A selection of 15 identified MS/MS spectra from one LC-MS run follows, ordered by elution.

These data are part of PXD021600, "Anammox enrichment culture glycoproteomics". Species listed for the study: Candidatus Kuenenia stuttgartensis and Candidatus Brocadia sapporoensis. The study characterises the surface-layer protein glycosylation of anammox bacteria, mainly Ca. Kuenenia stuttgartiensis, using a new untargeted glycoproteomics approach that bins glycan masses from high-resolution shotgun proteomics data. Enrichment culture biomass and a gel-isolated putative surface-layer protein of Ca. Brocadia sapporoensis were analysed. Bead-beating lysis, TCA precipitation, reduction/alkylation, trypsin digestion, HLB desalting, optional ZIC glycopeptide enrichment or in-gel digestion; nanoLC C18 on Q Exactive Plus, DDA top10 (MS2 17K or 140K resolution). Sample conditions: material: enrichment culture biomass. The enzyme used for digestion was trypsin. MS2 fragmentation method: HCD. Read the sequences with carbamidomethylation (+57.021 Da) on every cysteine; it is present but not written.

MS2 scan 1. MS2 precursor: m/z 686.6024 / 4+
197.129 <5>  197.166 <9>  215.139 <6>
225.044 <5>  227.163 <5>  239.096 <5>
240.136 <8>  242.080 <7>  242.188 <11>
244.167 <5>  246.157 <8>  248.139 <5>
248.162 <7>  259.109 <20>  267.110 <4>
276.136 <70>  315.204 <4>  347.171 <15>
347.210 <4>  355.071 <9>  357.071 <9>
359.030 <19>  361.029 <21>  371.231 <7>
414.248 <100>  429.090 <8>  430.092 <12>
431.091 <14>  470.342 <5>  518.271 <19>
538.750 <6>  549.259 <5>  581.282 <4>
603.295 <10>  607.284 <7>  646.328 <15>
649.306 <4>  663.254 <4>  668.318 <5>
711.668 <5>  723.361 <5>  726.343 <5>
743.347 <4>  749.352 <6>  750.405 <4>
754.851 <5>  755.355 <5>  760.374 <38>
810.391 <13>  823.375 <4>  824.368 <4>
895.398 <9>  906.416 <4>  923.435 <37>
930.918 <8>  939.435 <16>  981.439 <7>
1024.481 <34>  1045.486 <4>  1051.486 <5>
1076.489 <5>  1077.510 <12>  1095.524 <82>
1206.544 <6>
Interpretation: KLKELGITAGSHSAHHHESGHDPAAR
Est. probability: 0.99
PTMs: none
Cleavages seen: 13 of 25
Identified fragments: 240.136 is int. PAA, 242.188 is b2, 246.157 is y2, 371.231 is int. LKE, 414.248 is y4, 538.750 is y10++, 549.259 is y15+++, 607.284 is y11++, 649.306 is y6-NH3, 723.361 is y7, 754.851 is y14++, 755.355 is y14++ isotope, 810.391 is y8, 823.375 is y15++, 895.398 is y17++, 930.918 is y18++, 939.435 is y9, 981.439 is y19++, 1076.489 is y10

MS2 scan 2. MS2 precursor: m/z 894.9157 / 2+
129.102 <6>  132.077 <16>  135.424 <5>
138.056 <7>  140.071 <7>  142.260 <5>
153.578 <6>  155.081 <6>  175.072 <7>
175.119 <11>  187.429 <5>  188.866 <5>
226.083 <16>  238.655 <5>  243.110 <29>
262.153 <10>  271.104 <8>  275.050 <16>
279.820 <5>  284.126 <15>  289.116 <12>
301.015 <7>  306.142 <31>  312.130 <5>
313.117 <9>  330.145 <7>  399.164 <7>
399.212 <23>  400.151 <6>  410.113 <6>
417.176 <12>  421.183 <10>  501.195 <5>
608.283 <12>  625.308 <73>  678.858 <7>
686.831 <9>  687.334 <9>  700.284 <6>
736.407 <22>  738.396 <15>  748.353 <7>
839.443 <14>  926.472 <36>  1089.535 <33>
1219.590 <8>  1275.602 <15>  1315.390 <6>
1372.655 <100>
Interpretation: SSNQPGEYSTLPEHSR
Est. probability: 0.99
PTMs: none
Cleavages seen: 12 of 15
Protein's organism: Kuenenia stuttgartiensis
Identified fragments: 155.081 is int. PG, 175.072 is b2, 175.119 is y1, 243.110 is int. NQ, 262.153 is y2, 271.104 is b3-H2O, 284.126 is int. PGE, 289.116 is b3, 399.164 is b4-H2O, 399.212 is y3, 400.151 is b4-NH3, 417.176 is b4, 608.283 is y5-NH3, 625.308 is y5, 686.831 is y12++, 687.334 is y12++ isotope, 700.284 is b7, 738.396 is y6, 839.443 is y7, 926.472 is y8, 1089.535 is y9, 1275.602 is y11, 1372.655 is y12

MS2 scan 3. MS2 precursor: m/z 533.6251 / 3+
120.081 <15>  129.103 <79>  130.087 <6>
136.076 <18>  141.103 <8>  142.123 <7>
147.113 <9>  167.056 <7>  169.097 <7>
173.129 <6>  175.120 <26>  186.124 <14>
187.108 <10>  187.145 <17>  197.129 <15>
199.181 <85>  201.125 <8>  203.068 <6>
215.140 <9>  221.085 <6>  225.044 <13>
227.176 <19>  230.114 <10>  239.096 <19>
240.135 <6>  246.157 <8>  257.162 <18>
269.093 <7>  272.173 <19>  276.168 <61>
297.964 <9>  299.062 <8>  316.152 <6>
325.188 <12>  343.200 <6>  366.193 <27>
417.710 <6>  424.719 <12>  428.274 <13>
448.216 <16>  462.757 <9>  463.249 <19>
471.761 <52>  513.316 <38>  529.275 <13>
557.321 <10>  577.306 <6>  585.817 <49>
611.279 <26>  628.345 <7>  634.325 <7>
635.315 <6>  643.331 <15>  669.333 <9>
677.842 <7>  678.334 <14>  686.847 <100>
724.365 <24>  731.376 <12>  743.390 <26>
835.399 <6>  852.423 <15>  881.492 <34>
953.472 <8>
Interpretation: LLSDLDQKEERPR
Est. probability: 0.99
PTMs: none
Cleavages seen: 10 of 12
Protein's organism: Kuenenia stuttgartiensis
Identified fragments: 173.129 is int. LS-CO, 175.120 is y1, 199.181 is a2, 201.125 is int. LS, 203.068 is int. SD, 227.176 is b2, 257.162 is int. QK, 272.173 is y2, 316.152 is int. LSD, 428.274 is y3, 462.757 is y7-H2O++, 463.249 is y7-NH3++, 471.761 is y7++, 529.275 is y8++, 557.321 is y4, 577.306 is y9-NH3++, 585.817 is y9++, 634.325 is y10-H2O++, 643.331 is y10++, 669.333 is y5-NH3, 677.842 is y11-H2O++, 678.334 is y11-NH3++, 686.847 is y11++, 743.390 is y12++

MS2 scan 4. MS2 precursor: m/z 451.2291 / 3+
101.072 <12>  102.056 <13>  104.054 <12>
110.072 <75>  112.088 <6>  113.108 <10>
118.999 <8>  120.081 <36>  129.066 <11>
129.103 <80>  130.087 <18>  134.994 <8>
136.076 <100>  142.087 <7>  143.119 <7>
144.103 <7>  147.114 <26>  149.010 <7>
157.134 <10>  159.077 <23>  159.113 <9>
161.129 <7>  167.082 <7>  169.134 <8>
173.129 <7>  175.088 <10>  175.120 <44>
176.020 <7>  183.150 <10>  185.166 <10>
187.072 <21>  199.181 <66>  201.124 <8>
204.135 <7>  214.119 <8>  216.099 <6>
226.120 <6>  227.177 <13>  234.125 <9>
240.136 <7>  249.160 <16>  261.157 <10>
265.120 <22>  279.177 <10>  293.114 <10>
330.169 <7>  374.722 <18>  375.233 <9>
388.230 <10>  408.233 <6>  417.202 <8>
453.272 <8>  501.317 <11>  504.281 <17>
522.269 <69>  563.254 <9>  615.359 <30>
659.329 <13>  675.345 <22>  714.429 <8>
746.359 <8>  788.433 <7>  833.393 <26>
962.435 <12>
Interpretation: ILYESSHPYSR
Est. probability: 0.99
PTMs: none
Cleavages seen: 7 of 10
Identified fragments: 102.056 is E immonium, 110.072 is H immonium, 112.088 is R-NH3 immonium, 136.076 is Y immonium, 175.120 is y1, 199.181 is a2, 227.177 is b2, 265.120 is int. YE-CO, 293.114 is int. YE, 330.169 is y5++, 417.202 is y7++, 522.269 is y4, 563.254 is y9++, 659.329 is y5, 746.359 is y6, 833.393 is y7, 962.435 is y8

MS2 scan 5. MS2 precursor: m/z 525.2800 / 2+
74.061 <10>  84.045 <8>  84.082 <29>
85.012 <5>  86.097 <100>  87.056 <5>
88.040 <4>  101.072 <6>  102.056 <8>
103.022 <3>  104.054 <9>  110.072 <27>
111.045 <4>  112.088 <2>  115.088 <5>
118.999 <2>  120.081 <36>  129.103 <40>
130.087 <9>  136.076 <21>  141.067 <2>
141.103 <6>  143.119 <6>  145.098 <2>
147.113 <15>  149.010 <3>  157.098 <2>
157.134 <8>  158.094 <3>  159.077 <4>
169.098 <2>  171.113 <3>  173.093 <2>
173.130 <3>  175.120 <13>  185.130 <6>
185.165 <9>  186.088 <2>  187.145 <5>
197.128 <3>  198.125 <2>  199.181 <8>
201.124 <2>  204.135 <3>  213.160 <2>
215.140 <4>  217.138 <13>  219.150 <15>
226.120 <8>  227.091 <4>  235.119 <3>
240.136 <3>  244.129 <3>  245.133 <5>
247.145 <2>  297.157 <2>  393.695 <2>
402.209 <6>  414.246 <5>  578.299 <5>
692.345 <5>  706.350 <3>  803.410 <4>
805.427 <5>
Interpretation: MLIEEMKR
Est. probability: 0.85
PTMs: none
Cleavages seen: 3 of 7
Identified fragments: 84.045 is E-H2O immonium, 84.082 is K-NH3 immonium, 86.097 is L/I immonium, 102.056 is E immonium, 104.054 is M immonium, 112.088 is R-NH3 immonium, 158.094 is y1-NH3, 175.120 is y1, 217.138 is a2, 245.133 is b2, 692.345 is y5, 805.427 is y6

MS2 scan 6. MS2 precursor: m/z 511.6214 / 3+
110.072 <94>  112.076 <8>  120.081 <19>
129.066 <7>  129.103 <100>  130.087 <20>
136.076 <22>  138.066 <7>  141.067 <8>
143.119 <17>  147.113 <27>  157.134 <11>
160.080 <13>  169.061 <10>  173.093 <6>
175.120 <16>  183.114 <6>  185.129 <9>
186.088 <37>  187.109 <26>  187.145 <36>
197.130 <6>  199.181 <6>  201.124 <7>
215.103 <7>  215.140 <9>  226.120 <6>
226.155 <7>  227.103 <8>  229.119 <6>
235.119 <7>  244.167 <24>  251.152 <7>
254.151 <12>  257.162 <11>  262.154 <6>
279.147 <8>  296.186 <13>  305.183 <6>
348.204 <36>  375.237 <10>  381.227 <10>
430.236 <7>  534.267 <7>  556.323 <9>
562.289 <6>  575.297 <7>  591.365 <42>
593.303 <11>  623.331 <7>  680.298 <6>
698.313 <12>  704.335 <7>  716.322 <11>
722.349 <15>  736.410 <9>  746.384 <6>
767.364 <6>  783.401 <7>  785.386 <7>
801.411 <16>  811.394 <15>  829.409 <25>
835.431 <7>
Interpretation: EAERETLIPLHPK
Est. probability: 0.99
PTMs: none
Cleavages seen: 6 of 12
Protein's organism: Kuenenia stuttgartiensis
Identified fragments: 110.072 is H immonium, 129.103 is y1-H2O, 130.087 is y1-NH3, 147.113 is y1, 173.093 is a2, 226.155 is y2-H2O, 244.167 is y2, 296.186 is y5++, 348.204 is int. PLH, 381.227 is y3, 591.365 is y5, 698.313 is b6-H2O, 716.322 is b6, 801.411 is a7, 811.394 is b7-H2O, 829.409 is b7

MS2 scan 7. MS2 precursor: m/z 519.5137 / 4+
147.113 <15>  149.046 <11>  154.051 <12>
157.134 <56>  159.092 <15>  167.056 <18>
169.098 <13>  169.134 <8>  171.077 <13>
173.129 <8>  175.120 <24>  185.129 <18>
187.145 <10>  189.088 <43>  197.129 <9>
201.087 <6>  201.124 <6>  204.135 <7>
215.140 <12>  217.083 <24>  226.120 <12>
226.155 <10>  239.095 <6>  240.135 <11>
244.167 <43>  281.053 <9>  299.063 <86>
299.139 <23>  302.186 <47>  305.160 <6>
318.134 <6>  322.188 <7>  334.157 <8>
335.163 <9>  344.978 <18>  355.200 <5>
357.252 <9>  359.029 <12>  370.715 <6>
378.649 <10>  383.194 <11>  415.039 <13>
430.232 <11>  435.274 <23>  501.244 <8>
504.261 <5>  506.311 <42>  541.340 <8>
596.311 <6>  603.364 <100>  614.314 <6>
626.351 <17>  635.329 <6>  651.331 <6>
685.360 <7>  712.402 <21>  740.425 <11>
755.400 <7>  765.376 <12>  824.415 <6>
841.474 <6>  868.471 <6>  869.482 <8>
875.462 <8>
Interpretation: SEEKKGM(+15.99)DAELTHPAIFR
Est. probability: 0.99
PTMs: oxidation on M7
Cleavages seen: 8 of 17
Protein's organism: Kuenenia stuttgartiensis
Identified fragments: 175.120 is y1, 189.088 is a2, 217.083 is b2, 302.186 is y5++, 305.160 is y2-NH3, 318.134 is a3, 322.188 is y2, 370.715 is y6++, 435.274 is y3, 506.311 is y4, 603.364 is y5, 740.425 is y6, 841.474 is y7

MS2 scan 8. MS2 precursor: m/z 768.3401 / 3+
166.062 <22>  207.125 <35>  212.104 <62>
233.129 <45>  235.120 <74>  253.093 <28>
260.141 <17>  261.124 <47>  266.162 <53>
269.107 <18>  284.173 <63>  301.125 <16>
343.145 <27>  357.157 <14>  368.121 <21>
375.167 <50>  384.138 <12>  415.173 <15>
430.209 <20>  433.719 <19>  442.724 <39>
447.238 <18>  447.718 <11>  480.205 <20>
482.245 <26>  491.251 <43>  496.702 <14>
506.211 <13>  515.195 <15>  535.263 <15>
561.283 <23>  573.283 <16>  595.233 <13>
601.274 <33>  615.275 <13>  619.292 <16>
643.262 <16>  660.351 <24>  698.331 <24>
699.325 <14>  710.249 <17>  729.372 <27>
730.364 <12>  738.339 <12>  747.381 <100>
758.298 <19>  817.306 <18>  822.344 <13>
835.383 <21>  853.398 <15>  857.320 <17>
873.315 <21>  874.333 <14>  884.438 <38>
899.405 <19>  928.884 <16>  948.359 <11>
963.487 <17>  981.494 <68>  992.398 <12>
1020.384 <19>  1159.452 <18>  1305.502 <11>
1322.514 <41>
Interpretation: YPNMHDDFSTNPHSVNYHK
Est. probability: 0.95
PTMs: none
Cleavages seen: 14 of 18
Identified fragments: 207.125 is int. PH-CO, 212.104 is int. PN, 233.129 is a2, 235.120 is int. PH, 253.093 is int. HD, 261.124 is b2, 266.162 is y2-H2O, 269.107 is int. MH, 284.173 is y2, 343.145 is int. PNM, 357.157 is b3-H2O, 368.121 is int. HDD, 375.167 is b3, 384.138 is int. MHD, 415.173 is int. NYH, 430.209 is y3-NH3, 433.719 is y7-H2O++, 442.724 is y7++, 447.238 is y3, 480.205 is int. PNMH, 482.245 is y8-H2O++, 491.251 is y8++, 506.211 is b4, 535.263 is int. PHSVN, 561.283 is y4, 595.233 is int. PNMHD, 615.275 is a5, 643.262 is b5, 660.351 is y5, 698.331 is int. PHSVNY, 729.372 is y6-H2O, 730.364 is y6-NH3, 747.381 is y6, 758.298 is b6, 822.344 is b14++, 873.315 is b7, 884.438 is y7, 899.405 is y15++, 928.884 is b16++, 963.487 is y8-H2O, 981.494 is y8, 992.398 is a8, 1020.384 is b8, 1305.502 is b11-NH3, 1322.514 is b11

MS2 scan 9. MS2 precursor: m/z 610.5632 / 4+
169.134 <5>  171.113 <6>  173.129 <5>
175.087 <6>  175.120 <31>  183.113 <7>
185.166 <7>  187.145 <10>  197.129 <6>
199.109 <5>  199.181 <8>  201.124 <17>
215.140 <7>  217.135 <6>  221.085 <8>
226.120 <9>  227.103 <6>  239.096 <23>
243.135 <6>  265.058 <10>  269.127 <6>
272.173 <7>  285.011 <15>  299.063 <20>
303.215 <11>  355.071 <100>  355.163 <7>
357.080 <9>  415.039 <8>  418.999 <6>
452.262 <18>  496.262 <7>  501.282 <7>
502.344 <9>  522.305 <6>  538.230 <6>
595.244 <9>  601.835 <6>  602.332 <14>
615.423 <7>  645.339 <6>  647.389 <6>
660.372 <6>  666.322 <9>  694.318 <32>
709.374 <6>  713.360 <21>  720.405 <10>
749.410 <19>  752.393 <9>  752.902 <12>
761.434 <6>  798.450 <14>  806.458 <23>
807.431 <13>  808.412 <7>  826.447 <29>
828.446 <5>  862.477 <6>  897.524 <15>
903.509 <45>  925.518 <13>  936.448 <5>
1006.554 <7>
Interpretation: AAEHEGVIEPTQELM(+15.99)KDIEKR
Est. probability: 0.90
PTMs: oxidation on M15
Cleavages seen: 7 of 20
Identified fragments: 175.120 is y1, 303.215 is y2, 538.230 is b5, 595.244 is b6, 660.372 is y5, 666.322 is a7, 694.318 is b7, 720.405 is y12-CH4SO++, 752.393 is y12++, 808.412 is y13-NH3++, 936.448 is b9

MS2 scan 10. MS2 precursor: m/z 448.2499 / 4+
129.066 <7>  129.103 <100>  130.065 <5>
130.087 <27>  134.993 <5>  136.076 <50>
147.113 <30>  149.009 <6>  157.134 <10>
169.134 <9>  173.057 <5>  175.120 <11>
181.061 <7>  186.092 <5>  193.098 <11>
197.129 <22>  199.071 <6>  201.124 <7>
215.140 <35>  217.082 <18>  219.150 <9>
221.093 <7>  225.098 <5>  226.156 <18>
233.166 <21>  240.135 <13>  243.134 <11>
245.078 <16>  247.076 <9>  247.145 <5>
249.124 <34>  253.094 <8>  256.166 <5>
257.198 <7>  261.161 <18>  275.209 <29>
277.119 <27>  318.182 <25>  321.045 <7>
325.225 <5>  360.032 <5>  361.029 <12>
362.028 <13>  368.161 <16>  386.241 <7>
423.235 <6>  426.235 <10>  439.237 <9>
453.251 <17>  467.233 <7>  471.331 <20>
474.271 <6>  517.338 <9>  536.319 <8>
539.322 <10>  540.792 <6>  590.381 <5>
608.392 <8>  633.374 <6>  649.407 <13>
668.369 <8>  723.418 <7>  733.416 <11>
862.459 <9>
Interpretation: FEIPKEAIESELEKK
Est. probability: 0.90
PTMs: none
Cleavages seen: 6 of 14
Protein's organism: Kuenenia stuttgartiensis
Identified fragments: 129.103 is y1-H2O, 130.087 is y1-NH3, 147.113 is y1, 249.124 is a2, 257.198 is y2-H2O, 275.209 is y2, 277.119 is b2, 386.241 is y3-H2O, 426.235 is int. PKEA, 517.338 is y4, 539.322 is int. PKEAI, 668.369 is int. PKEAIE, 733.416 is y6, 862.459 is y7

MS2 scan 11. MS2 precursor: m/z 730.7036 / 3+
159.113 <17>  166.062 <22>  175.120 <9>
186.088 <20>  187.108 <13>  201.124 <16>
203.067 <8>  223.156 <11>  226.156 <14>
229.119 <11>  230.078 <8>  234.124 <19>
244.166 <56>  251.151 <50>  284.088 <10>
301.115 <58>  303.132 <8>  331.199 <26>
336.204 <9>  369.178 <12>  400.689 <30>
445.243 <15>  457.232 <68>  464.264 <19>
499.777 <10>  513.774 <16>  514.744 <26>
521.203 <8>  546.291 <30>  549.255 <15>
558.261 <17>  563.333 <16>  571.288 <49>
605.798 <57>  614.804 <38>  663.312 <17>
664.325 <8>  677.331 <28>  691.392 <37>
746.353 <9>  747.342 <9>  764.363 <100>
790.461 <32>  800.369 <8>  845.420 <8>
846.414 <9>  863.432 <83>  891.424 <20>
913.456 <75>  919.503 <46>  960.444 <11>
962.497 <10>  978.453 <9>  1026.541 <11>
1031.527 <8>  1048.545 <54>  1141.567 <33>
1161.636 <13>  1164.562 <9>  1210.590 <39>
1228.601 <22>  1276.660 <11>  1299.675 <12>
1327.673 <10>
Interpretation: IHLRDYDIDSVVSMTNSPK
Est. probability: 0.99
PTMs: none
Cleavages seen: 12 of 18
Protein's organism: Kuenenia stuttgartiensis
Identified fragments: 159.113 is int. SV-CO, 187.108 is int. SV, 201.124 is int. DI-CO, 203.067 is int. DS, 223.156 is a2, 226.156 is y2-H2O, 229.119 is int. DI, 244.166 is y2, 251.151 is b2, 303.132 is int. TNS, 331.199 is y3, 445.243 is y4, 457.232 is b7++, 513.774 is b8++, 546.291 is y5, 571.288 is b9++, 605.798 is b10-H2O++, 614.804 is b10++, 677.331 is y6, 746.353 is y7-H2O, 747.342 is y7-NH3, 764.363 is y7, 845.420 is y8-H2O, 863.432 is y8, 913.456 is b7, 962.497 is y9, 1026.541 is b8, 1031.527 is y10-H2O, 1141.567 is b9, 1164.562 is y11, 1210.590 is b10-H2O, 1228.601 is b10, 1299.675 is a11, 1327.673 is b11

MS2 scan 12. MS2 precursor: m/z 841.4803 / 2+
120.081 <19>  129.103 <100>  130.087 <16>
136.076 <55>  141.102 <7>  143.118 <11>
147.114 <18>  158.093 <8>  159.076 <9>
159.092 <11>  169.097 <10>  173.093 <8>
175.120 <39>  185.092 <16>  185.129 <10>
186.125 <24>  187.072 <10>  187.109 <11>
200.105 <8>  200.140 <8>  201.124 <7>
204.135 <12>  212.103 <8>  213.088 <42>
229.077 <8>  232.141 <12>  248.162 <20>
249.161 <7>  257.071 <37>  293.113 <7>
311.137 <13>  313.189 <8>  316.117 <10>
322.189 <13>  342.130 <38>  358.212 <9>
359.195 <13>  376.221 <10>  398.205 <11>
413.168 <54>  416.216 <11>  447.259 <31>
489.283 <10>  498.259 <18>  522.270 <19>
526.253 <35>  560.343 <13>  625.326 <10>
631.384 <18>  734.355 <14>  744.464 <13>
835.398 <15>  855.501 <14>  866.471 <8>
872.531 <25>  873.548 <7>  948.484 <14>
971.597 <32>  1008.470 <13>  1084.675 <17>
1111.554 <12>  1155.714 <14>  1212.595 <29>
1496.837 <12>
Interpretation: GKPDEALVQLALAQTK
Est. probability: 0.99
PTMs: none
Cleavages seen: 13 of 15
Identified fragments: 129.103 is y1-H2O, 130.087 is y1-NH3, 147.114 is y1, 169.097 is b2-NH3, 186.125 is b2, 248.162 is y2, 313.189 is int. QLA, 316.117 is int. DEA, 342.130 is int. PDE, 358.212 is y3-H2O, 359.195 is y3-NH3, 376.221 is y3, 398.205 is b4, 413.168 is int. PDEA, 447.259 is y4, 526.253 is int. PDEAL, 560.343 is y5, 625.326 is int. PDEALV, 631.384 is y6, 744.464 is y7, 855.501 is y8-NH3, 872.531 is y8, 971.597 is y9, 1084.675 is y10, 1155.714 is y11, 1496.837 is y14

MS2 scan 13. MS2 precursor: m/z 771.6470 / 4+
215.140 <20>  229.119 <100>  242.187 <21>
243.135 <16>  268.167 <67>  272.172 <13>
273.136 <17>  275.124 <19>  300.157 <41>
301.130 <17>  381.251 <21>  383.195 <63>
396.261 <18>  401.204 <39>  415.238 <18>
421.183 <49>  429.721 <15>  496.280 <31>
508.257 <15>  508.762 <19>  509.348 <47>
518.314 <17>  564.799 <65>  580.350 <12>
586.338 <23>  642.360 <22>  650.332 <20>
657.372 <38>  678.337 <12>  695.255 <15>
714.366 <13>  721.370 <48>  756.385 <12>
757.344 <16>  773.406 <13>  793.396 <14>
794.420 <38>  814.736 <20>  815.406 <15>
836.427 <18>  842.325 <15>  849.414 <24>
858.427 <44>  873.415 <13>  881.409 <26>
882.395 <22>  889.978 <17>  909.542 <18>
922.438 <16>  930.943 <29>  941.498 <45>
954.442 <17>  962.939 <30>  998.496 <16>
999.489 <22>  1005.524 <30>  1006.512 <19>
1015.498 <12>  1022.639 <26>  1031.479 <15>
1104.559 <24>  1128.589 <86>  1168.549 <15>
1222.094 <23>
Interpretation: DIATIKPVAIHYGEGVNHYFHATLM(+15.99)NR
Est. probability: 0.99
PTMs: oxidation on M25
Cleavages seen: 13 of 26
Protein's organism: Kuenenia stuttgartiensis
Identified fragments: 229.119 is b2, 268.167 is int. PVA, 300.157 is b3, 381.251 is int. PVAI, 383.195 is b4-H2O, 396.261 is int. KPVA, 401.204 is b4, 429.721 is y7++, 496.280 is b5-H2O, 518.314 is int. PVAIH, 580.350 is b11++, 650.332 is y5, 657.372 is y6-CH4SO, 721.370 is y6, 814.736 is y21+++, 849.414 is y15-CH4SO++, 858.427 is y7, 881.409 is y15++, 889.978 is b17++, 909.542 is b9, 930.943 is y16-CH4SO++, 941.498 is y8-CH4SO, 954.442 is y16-NH3++, 962.939 is y16++, 1022.639 is b10, 1031.479 is y17++, 1104.559 is b20-H2O++, 1168.549 is y9

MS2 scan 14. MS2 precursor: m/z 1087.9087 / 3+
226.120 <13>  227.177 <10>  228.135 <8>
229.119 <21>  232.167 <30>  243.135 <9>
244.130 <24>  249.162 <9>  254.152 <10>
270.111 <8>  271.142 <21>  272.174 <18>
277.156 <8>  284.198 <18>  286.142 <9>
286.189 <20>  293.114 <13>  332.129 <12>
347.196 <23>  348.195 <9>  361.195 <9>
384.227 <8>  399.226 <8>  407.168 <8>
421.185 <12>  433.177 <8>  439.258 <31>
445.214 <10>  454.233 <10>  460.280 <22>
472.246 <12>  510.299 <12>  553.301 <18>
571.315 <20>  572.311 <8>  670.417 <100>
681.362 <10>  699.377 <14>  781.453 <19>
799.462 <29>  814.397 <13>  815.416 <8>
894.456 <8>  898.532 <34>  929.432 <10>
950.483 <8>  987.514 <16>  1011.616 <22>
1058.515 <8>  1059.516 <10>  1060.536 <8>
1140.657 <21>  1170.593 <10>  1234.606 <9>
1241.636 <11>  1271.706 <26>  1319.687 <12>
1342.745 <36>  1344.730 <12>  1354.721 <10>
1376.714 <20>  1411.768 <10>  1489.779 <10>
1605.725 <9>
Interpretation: EVDKVQDDKIALYEGTIAM(+15.99)EIVEPIIDAK
Est. probability: 0.90
PTMs: oxidation on M19
Cleavages seen: 10 of 28
Identified fragments: 229.119 is b2, 277.156 is b5-H2O++, 348.195 is int. ALY, 384.227 is y7-H2O++, 439.258 is int. IVEP, 454.233 is b4-H2O, 472.246 is b4, 510.299 is int. PIIDA, 553.301 is b5-H2O, 571.315 is b5, 681.362 is b6-H2O, 699.377 is b6, 814.397 is b7, 815.416 is b14-NH3++, 894.456 is b16-NH3++, 929.432 is b8, 950.483 is b17-H2O++, 1059.516 is b19-H2O++, 1170.593 is b10, 1241.636 is b11, 1344.730 is y12, 1354.721 is b12

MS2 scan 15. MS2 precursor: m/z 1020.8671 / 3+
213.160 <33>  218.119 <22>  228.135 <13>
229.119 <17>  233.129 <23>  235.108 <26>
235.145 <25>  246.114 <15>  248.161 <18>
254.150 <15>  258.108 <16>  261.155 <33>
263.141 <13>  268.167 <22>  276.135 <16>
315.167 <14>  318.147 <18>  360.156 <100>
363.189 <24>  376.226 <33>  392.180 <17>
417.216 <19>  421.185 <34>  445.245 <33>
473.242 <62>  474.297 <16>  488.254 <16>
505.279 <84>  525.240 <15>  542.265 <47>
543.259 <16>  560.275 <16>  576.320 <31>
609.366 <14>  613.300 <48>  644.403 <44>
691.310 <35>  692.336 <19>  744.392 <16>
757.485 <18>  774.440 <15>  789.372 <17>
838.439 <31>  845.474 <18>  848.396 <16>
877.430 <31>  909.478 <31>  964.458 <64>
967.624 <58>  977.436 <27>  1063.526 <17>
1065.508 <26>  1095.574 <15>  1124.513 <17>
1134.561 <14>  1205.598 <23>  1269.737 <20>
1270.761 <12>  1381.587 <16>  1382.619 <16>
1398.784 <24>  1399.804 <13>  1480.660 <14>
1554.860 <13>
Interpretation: VFNISALEAGEDPYGVESNTPIIGLDLVK
Est. probability: 0.90
PTMs: none
Cleavages seen: 7 of 28
Identified fragments: 474.297 is y4, 644.403 is y6, 757.485 is y7, 967.624 is y9, 1269.737 is y12, 1398.784 is y13, 1554.860 is y15